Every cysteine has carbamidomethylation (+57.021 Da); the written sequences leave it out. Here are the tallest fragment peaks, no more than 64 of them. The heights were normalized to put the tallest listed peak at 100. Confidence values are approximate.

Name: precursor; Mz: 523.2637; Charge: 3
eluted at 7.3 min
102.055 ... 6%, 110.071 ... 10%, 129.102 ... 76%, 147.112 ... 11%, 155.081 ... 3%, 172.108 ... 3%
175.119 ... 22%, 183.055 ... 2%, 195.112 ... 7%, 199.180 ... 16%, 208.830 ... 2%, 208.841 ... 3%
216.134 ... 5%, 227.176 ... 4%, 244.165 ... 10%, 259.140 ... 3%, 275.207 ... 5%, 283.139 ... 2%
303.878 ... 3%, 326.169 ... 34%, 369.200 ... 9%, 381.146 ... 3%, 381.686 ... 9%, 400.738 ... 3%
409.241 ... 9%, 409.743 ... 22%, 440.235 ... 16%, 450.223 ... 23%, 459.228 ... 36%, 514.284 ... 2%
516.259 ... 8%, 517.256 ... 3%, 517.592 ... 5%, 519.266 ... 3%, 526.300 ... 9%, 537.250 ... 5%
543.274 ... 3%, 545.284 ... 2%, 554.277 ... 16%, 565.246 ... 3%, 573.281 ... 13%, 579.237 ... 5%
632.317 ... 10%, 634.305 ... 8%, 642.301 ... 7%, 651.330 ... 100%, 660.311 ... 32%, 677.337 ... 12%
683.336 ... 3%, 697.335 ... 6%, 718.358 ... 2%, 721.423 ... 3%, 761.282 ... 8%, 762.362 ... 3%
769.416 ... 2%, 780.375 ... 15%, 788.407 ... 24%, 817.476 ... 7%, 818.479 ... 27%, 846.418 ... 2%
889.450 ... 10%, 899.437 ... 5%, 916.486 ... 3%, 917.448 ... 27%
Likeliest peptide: REVMGSKEPNAGHR
Probability correct: 0.99
Competing matches: -
Molecular formula: C63H106N24O21S
Calculated mass: 1566.7685 Da
Precursor error: +0.5 ppm
Intensity explained: 63%
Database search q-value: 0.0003
Protein: NAD-dependent protein deacylase sirtuin-5, mitochondrial (SIRT5, Q9NXA8)
Taxon: Homo sapiens
Neutral mass: 1566.769 Da
Fragment ions:
651.330 y6
459.228 b8²⁺
326.169 y6²⁺
660.311 b6
917.448 b8
788.407 b7
450.223 b8-H2O²⁺
175.119 y1
554.277 y5
440.235 y4
780.375 y7
573.281 b5
110.071 immonium H
632.317 a6
889.450 a8
369.200 y3
381.686 y7-H2O²⁺
516.259 b4
634.305 y6-NH3
642.301 b6-H2O
697.335 b13²⁺
102.055 immonium E
517.592 parent-NH3³⁺
216.134 SK internal
899.437 b8-H2O
537.250 y5-NH3
762.362 y7-H2O
517.256 parent-H2O³⁺
545.284 a5
283.139 PNA internal

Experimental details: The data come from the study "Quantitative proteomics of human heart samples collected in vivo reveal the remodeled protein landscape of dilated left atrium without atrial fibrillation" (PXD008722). This sample is of Homo sapiens origin. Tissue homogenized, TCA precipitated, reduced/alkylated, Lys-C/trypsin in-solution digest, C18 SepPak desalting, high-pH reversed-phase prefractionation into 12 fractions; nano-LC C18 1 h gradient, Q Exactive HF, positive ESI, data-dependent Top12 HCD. Recorded for this sample: material: right atrium biopsy; clinical group: mitral valve regurgitation; fraction: 1. The proteins underwent trypsin digestion. Fragmentation | HCD.